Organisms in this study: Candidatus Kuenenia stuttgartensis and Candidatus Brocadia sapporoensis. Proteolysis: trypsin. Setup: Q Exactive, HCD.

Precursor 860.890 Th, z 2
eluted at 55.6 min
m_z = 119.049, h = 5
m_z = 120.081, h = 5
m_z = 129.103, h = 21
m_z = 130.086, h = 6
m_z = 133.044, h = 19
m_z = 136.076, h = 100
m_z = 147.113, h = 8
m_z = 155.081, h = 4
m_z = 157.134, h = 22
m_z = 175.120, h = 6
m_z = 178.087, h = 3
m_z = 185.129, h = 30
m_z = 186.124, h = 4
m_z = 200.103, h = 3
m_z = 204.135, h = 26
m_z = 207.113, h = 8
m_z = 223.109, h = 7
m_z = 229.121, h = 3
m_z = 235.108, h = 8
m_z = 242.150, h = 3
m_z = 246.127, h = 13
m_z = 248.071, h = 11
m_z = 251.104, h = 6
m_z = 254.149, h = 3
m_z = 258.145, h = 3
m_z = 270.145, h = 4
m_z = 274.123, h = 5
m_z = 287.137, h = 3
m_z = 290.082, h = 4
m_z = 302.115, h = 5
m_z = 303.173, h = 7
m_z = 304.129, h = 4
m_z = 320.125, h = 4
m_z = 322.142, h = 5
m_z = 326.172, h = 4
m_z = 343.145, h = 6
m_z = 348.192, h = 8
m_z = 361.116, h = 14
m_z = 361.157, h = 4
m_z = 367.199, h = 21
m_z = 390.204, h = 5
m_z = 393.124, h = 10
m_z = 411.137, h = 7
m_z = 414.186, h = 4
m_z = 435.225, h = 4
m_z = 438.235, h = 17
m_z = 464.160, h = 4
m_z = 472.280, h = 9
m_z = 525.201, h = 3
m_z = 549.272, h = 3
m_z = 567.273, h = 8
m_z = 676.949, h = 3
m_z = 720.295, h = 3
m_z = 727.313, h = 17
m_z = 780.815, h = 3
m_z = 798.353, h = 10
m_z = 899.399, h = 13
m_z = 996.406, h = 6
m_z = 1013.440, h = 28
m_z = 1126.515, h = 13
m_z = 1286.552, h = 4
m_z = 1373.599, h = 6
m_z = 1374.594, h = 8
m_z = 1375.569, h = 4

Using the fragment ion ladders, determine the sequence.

The precursor at m/z 860.890, charge 2+, has a neutral mass of 1719.765 Da.

Take water plus a proton (19.018) as the start and read the y series from the C-terminus:
y1 147.113: +128.095 = K
y2 204.135: +57.022 = G
y3 367.199: +163.064 = Y
y4 438.235: +71.036 = A
y5 567.273: +129.038 = E
y6 727.313: +160.040 = C(+57.02)
y7 798.353: +71.040 = A
y8 899.399: +101.046 = T
y9 1013.440: +114.041 = N
y10 1126.515: +113.075 = L/I
y11 1286.552: +160.037 = C(+57.02)
y12 1373.599: +87.047 = S
Subtracting the last y ion from MH+: 347.17 = residues left unassigned

b ions read from the N-terminal end; the starting point is a proton (1.007):
b2 185.129: +184.122 = a mass that would fit A + L/I
b3 348.192: +163.063 = Y
b4 435.225: +87.033 = S

That gives {184.122}YSC(cam)LNTAC(cam)EAYGK; these steps do not settle the rest. Leu and Ile weigh the same, so both are written L.

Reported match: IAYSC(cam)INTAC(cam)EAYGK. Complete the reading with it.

Gap 184.122 -> IA (184.121)
Whole peptide: calculated 1719.760 Da, measured 1719.765.

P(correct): 0.99
Peaks accounted for: y1-18 129.103 | y1-17 130.086 | imm C(cam) 133.044 | imm Y 136.076 | y1 147.113 | a2 157.134 | b2 185.129 | y2-18 186.124 | y2 204.135 | AY-28 internal 207.113 | YS-28 internal 223.109 | AY internal 235.108 | C(cam)I-28 internal 246.127 | SC(cam) internal 248.071 | YS internal 251.104 | C(cam)I internal 274.123 | NTA internal 287.137 | C(cam)E internal 290.082 | AYS-18 internal 304.129 | AYS internal 322.142 | SC(cam)I-18 internal 343.145 | b3 348.192 | AC(cam)E internal 361.116 | SC(cam)I internal 361.157 | y3 367.199 | YSC(cam)-18 internal 393.124 | YSC(cam) internal 411.137 | b4 435.225 | y4 438.235 | y5-18 549.272 | y5 567.273 | y6 727.313 | y7 798.353 | y8 899.399 | y9-17 996.406 | y9 1013.440 | y10 1126.515 | y11 1286.552 | y12 1373.599 | y12 isotope 1374.594